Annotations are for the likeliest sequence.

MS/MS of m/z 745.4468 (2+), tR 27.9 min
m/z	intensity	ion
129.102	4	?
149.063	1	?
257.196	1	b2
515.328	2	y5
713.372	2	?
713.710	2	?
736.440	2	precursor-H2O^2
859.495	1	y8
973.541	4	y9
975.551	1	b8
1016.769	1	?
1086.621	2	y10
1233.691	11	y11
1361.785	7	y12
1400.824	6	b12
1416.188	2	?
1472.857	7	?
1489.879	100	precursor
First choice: KKFLNTKDGRLVA, 0.99
Modified residues: none; Calculated monoisotopic mass: 1488.8776 Da; Bond coverage: 7 of 12; Protein: Centrosomal protein 43 (CEP43, Q2YDD1); Location: 63-75; Taxon: Bos taurus; Measured neutral mass: 1488.879 Da

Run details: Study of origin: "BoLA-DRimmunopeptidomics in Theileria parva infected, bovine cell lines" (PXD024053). The specimen is from Bos taurus. Protease treatment was omitted before the peptides were measured.